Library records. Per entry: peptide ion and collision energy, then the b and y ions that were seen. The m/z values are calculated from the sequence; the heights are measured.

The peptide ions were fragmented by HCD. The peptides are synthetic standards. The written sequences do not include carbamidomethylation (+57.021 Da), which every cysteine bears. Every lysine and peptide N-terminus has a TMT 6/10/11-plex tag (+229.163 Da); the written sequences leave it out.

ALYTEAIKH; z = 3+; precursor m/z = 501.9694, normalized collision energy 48
picco 156.077: 88 [y1+]
picco 257.171: 5 [y2++]
picco 301.207: 90 [b1+]
picco 414.291: 100 [b2+]
picco 513.335: 34 [y2+]
picco 577.355: 62 [b3+]
picco 626.419: 3 [y3+]
picco 678.402: 29 [b4+]
picco 697.456: 6 [y4+]
picco 807.445: 34 [b5+]
picco 826.498: 4 [y5+]
picco 878.482: 11 [b6+]

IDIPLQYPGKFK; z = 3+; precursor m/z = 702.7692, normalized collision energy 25
picco 343.254: 22 [b1+]
picco 376.276: 8 [y1+]
picco 440.805: 4 [y3++]
picco 458.281: 70 [b2+]
picco 517.842: 100 [y5++]
picco 523.344: 11 [y2+]
picco 571.365: 60 [b3+]
picco 599.373: 38 [y6++]
picco 768.471: 91 [y9++]
picco 792.482: 14 [b10++]
picco 825.013: 86 [y10++]
picco 882.527: 35 [y11++]
picco 909.561: 34 [b6+]
picco 1034.676: 45 [y5+]
picco 1072.624: 25 [b7+]
picco 1197.740: 8 [y6+]

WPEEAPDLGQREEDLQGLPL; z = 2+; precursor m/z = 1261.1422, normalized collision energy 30
picco 229.155: 21 [y2+]
picco 416.250: 79 [b1+]
picco 642.345: 7 [b3+]
picco 771.387: 21 [b4+]
picco 842.425: 21 [b5+]
picco 941.444: 50 [b14++]
picco 1054.504: 43 [b7+]
picco 1062.016: 14 [b16++]
picco 1090.526: 29 [b17++]
picco 1147.068: 100 [b18++]
picco 1195.595: 14 [b19++]
picco 1467.780: 21 [y13+]
picco 1679.860: 7 [y15+]

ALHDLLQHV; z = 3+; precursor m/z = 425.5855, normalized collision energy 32
picco 118.086: 3 [y1+]
picco 255.145: 33 [y2+]
picco 276.179: 29 [b3++]
picco 301.207: 20 [b1+]
picco 333.692: 100 [b4++]
picco 383.204: 4 [y3+]
picco 390.234: 58 [b5++]
picco 414.291: 64 [b2+]
picco 431.233: 2 [y7++]
picco 446.776: 17 [b6++]
picco 496.288: 6 [y4+]
picco 510.806: 10 [b7++]
picco 551.350: 5 [b3+]
picco 579.335: 4 [b8++]
picco 609.372: 5 [y5+]
picco 666.377: 11 [b4+]
picco 724.399: 11 [y6+]
picco 779.461: 6 [b5+]
picco 892.545: 7 [b6+]
picco 1020.604: 3 [b7+]

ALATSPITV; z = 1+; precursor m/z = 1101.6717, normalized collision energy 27
picco 219.134: 1 [y2+]
picco 301.207: 7 [b1+]
picco 414.291: 17 [b2+]
picco 429.271: 9 [y4+]
picco 485.328: 30 [b3+]
picco 516.303: 3 [y5+]
picco 586.376: 39 [b4+]
picco 673.408: 100 [b5+]
picco 688.388: 1 [y7+]
picco 770.461: 1 [b6+]
picco 801.472: 4 [y8+]
picco 883.545: 29 [b7+]
picco 984.593: 23 [b8+]

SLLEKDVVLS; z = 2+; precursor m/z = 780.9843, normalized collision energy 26
picco 219.134: 1 [y2+]
picco 317.202: 3 [b1+]
picco 430.286: 4 [b2+]
picco 515.339: 4 [b5++]
picco 543.370: 4 [b3+]
picco 572.853: 50 [b6++]
picco 622.387: 37 [b7++]
picco 622.887: 14 [y9++]
picco 671.921: 100 [b8++]
picco 672.413: 48 [b4+]
picco 728.463: 97 [b9++]
picco 889.556: 5 [y6+]
picco 1018.598: 3 [y7+]
picco 1131.682: 3 [y8+]
picco 1243.766: 2 [b7+]
picco 1244.766: 3 [y9+]

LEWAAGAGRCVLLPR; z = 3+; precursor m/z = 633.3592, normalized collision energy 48
picco 175.119: 91 [y1+]
picco 193.132: 1 [y3++]
picco 272.172: 66 [y2+]
picco 343.254: 56 [b1+]
picco 385.256: 18 [y3+]
picco 472.297: 100 [b2+]
picco 498.340: 23 [y4+]
picco 521.303: 2 [y9++]
picco 549.814: 2 [y10++]
picco 571.319: 14 [b9++]
picco 597.408: 10 [y5+]
picco 620.851: 4 [y12++]
picco 651.335: 13 [b10++]
picco 658.376: 41 [b3+]
picco 700.869: 7 [b11++]
picco 713.890: 4 [y13++]
picco 729.413: 34 [b4+]
picco 757.439: 22 [y6+]
picco 778.412: 2 [y14++]
picco 800.450: 14 [b5+]
picco 857.472: 12 [b6+]
picco 862.479: 2 [b14++]
picco 928.509: 4 [b7+]
picco 985.530: 2 [b8+]

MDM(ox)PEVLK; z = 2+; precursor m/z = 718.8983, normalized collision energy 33
picco 361.211: 19 [b1+]
picco 376.276: 49 [y1+]
picco 476.238: 100 [b2+]
picco 489.360: 25 [y2+]
picco 588.428: 21 [y3+]
picco 623.273: 19 [b3+]
picco 814.524: 47 [y5+]
picco 849.368: 4 [b5+]
picco 948.437: 8 [b6+]
picco 961.559: 11 [y6+]
picco 1061.521: 8 [b7+]
picco 1076.586: 4 [y7+]

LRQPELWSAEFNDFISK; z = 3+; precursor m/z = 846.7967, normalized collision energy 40
picco 250.181: 4 [b2++]
picco 314.211: 5 [b3++]
picco 343.254: 32 [b1+]
picco 362.737: 2 [b4++]
picco 376.276: 35 [y1+]
picco 427.258: 49 [b5++]
picco 463.308: 100 [y2+]
picco 483.800: 18 [b6++]
picco 499.355: 14 [b2+]
picco 576.392: 35 [y3+]
picco 576.840: 26 [b7++]
picco 620.356: 42 [b8++]
picco 627.414: 6 [b3+]
picco 655.875: 15 [b9++]
picco 720.396: 27 [b10++]
picco 723.460: 27 [y4+]
picco 724.467: 7 [b4+]
picco 793.930: 3 [b11++]
picco 838.487: 13 [y5+]
picco 850.952: 3 [b12++]
picco 853.509: 20 [b5+]
picco 908.465: 9 [b13++]
picco 952.530: 8 [y6+]
picco 966.593: 11 [b6+]
picco 1099.599: 3 [y7+]
picco 1152.673: 3 [b7+]
picco 1239.705: 3 [b8+]
picco 1310.742: 2 [b9+]
picco 1439.784: 4 [b10+]

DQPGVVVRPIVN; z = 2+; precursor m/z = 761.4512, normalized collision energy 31
picco 133.061: 4 [y1+]
picco 232.129: 10 [y2+]
picco 345.197: 100 [b1+]
picco 442.266: 16 [y4+]
picco 473.256: 91 [b2+]
picco 540.822: 56 [b8++]
picco 570.308: 4 [b3+]
picco 589.356: 2 [y11++]
picco 598.367: 6 [y5+]
picco 627.330: 6 [b4+]
picco 645.890: 23 [b10++]
picco 695.424: 81 [b11++]
picco 697.436: 6 [y6+]
picco 726.398: 21 [b5+]
picco 796.504: 9 [y7+]
picco 825.467: 13 [b6+]
picco 895.572: 1 [y8+]
picco 924.535: 7 [b7+]
picco 952.594: 3 [y9+]
picco 1049.647: 33 [y10+]
picco 1080.636: 2 [b8+]
picco 1177.705: 14 [y11+]

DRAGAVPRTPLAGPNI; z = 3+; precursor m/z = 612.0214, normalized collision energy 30
picco 132.102: 25 [y1+]
picco 246.145: 12 [y2+]
picco 251.153: 16 [b2++]
picco 315.182: 3 [b4++]
picco 343.198: 59 [y3+]
picco 345.197: 9 [b1+]
picco 350.701: 16 [b5++]
picco 400.235: 47 [b6++]
picco 471.256: 6 [y5+]
picco 518.301: 6 [y10++]
picco 526.812: 12 [b8++]
picco 577.336: 9 [b9++]
picco 682.404: 19 [b11++]
picco 717.923: 41 [b12++]
picco 745.434: 3 [y15++]
picco 746.433: 100 [b13++]
picco 782.441: 3 [y8+]
picco 851.981: 66 [b15++]
picco 1035.595: 6 [y10+]

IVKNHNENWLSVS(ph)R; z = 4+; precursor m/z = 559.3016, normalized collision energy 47
picco 175.119: 19 [y1+]
picco 343.254: 23 [b1+]
picco 350.899: 7 [b5+++]
picco 388.913: 16 [b6+++]
picco 400.294: 30 [b3++]
picco 431.927: 5 [b7+++]
picco 442.323: 10 [b2+]
picco 457.315: 100 [b4++]
picco 525.845: 27 [b5++]
picco 582.866: 8 [b6++]
picco 647.388: 4 [b7++]
picco 704.409: 5 [b8++]
picco 913.624: 2 [b4+]

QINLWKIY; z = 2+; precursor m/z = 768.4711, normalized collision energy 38
picco 358.229: 100 [b1+]
picco 471.313: 38 [b2+]
picco 585.356: 44 [b3+]
picco 621.392: 98 [b6++]
picco 652.423: 38 [y3+]
picco 677.934: 36 [b7++]
picco 698.440: 37 [b4+]
picco 838.502: 23 [y4+]
picco 884.519: 30 [b5+]
picco 951.586: 15 [y5+]
picco 1065.629: 25 [y6+]
picco 1178.714: 19 [y7+]